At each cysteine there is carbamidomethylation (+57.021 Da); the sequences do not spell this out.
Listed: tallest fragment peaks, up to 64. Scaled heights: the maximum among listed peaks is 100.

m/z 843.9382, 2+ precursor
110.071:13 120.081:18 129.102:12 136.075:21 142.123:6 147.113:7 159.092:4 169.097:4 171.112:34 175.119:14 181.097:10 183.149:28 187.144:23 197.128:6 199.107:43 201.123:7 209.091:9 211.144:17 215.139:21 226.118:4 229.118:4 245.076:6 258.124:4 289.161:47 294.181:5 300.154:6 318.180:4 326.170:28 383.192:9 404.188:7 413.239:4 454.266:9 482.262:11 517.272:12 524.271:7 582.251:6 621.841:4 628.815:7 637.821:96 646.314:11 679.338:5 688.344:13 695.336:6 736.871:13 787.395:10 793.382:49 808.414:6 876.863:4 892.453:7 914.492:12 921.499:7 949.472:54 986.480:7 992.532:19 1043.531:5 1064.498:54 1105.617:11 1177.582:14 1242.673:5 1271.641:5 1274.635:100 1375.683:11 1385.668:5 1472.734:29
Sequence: DEVTHLALFQNMIR
Confidence: 0.90
Molecular formula: C74H119N21O22S | Monoisotopic mass: 1685.8559 Da | Bond coverage: 7 of 13 | Measured neutral mass: 1685.862 Da | Residues whose order the peaks leave open: D1-E2, V3-T4, F9-I13
Peak assignments:
Imm-H	110.071
Imm-F	120.081
y1	175.119
b2	245.076
b5	582.251
y10++	621.841
b6	695.336
y6	808.414
y7	921.499
y8	992.532
y9	1105.617
y10	1242.673

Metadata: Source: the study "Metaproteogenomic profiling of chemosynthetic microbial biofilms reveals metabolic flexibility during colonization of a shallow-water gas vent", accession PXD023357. Experimental condition: organism: microbial mat metagenome (Epsilon- and Gammaproteobacteria); material: filamentous microbial biofilm; setting: shallow-water marine gas vent, about 3 m depth; extract: total protein, Laemmli buffer and urea, in-gel trypsin digest; method: label-free nanoLC-MS/MS, C18, Q Exactive HF, data-dependent acquisition. The protease used was trypsin.